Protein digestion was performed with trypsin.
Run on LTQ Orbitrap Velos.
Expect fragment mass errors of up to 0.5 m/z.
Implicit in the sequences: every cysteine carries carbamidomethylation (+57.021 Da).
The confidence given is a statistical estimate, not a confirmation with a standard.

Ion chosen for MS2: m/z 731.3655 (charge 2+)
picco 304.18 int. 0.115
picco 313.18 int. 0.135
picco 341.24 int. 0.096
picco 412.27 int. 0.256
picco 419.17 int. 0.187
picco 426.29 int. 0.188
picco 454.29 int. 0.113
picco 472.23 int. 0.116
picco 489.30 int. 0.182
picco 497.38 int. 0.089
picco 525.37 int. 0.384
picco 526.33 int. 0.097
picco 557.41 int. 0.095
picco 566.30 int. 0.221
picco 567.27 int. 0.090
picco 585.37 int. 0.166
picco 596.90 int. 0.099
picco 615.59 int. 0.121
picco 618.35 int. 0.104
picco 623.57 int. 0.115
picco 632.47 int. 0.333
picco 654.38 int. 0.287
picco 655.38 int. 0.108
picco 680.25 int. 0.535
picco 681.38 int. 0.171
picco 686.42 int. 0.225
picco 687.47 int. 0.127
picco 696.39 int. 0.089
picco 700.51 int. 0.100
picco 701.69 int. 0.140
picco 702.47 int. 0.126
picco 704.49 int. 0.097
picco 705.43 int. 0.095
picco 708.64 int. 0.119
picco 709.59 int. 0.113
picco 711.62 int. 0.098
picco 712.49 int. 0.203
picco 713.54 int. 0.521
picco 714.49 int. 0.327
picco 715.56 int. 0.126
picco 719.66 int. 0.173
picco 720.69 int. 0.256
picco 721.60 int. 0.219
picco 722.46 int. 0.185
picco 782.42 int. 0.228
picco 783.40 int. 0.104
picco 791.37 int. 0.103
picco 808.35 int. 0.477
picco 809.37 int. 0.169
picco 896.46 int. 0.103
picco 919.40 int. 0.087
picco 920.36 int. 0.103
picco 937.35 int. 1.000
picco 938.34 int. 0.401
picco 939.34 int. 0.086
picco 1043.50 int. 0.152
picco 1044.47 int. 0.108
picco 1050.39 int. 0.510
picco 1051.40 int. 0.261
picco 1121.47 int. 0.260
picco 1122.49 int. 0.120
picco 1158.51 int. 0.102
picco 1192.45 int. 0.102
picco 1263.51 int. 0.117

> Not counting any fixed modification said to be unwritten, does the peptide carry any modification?
No, nothing to report.

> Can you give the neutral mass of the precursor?
Mass (neutral) 1460.716 Da, computed as (m/z − 1.00728) × 2.

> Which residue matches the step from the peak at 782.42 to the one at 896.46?
The gap amounts to 114.04; the matching residue is asparagine (N) at residue mass 114.04.

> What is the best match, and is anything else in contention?
VVAAAIEQNFDER [99%]

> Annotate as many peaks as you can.
304.18 (y2), 313.18 (a4), 341.24 (b4), 412.27 (b5), 419.17 (y3), 525.37 (b6), 526.33 (b6 13C), 566.30 (y4), 567.27 (y4 13C), 596.90 (y10^2), 632.47 (y11^2), 654.38 (b7), 655.38 (b7 13C), 680.25 (y5), 681.38 (y5 13C), 782.42 (b8), 783.40 (b8 13C), 808.35 (y6), 809.37 (y6 13C), 896.46 (b9), 919.40 (y7-H2O), 920.36 (y7-NH3), 937.35 (y7), 938.34 (y7 13C), 1043.50 (b10), 1044.47 (b10 13C), 1050.39 (y8), 1051.40 (y8 13C), 1121.47 (y9), 1122.49 (y9 13C), 1158.51 (b11), 1192.45 (y10), 1263.51 (y11)

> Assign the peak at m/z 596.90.
The signal at m/z 596.90 is annotated y10^2: the last 10 residues (AAIEQNFDER), charge 2+.

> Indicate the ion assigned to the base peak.
The identity of the m/z 937.35 peak is y7: the last 7 residues (EQNFDER), charge 1+.